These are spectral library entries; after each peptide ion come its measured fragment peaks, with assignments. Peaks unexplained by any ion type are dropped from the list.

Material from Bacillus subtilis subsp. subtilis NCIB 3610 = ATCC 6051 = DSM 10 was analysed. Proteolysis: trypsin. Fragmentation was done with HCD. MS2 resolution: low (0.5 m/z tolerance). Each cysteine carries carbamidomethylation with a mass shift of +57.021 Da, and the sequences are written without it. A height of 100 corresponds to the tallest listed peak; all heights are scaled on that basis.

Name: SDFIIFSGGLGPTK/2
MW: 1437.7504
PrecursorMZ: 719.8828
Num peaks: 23
203.07 12 b2
327.08 7 y3-H2O
345.23 21 y3
350.13 100 b3
351.13 13 b3 isotope
402.20 37 y4
435.19 21 a4
463.13 35 b4
464.22 7 b4 isotope
515.23 7 y5
548.19 6 a5
572.30 10 y6
576.22 8 b5
629.25 29 y7
630.33 7 y7 isotope
716.31 40 y8
717.34 11 y8 isotope
850.40 11 b8-NH3
863.33 88 y9
864.46 34 y9 isotope
976.55 75 y10
977.67 27 y10 isotope
1089.64 17 y11
Assignment confidence: secure